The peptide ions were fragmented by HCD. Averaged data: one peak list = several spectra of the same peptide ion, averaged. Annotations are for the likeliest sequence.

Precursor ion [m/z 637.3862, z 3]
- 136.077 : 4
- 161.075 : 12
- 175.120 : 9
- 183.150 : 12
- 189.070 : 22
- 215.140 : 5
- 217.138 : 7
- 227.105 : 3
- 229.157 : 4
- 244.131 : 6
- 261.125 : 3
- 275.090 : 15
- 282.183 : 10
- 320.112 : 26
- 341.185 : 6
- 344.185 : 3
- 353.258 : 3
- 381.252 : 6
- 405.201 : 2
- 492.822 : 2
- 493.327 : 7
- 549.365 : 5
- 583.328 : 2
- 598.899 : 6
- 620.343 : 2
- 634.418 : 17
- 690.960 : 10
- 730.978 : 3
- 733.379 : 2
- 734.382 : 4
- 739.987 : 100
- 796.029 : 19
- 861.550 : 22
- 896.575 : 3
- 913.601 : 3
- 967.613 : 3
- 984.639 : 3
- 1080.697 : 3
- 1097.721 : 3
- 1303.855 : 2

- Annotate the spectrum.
  161.08 a2; 175.12 y1; 189.07 b2; 215.14 internal LT; 282.18 internal PLA; 320.11 b3; 381.25 internal PLAV; 492.82 y9^2; 549.37 y10^2; 598.90 y11^2; 634.42 y12^2; 690.96 y13^2; 730.98 y14-17^2; 796.03 y15^2; 861.55 y16^2; 896.58 y8-17; 913.60 y8; 967.61 y9-17; 984.64 y9; 1080.70 y10-17; 1097.72 y10

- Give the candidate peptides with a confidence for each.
  GMMLPLAVLAGLTVLVRR [99%]

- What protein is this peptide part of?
  Hydrogenase-2 operon protein HybA (hybA, P0AAJ8), residues 296 to 313.

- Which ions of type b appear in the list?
  b2 and b3.

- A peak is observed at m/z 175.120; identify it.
  Ion y1 is the peak at m/z 175.120: the last residue (R), charge 1+.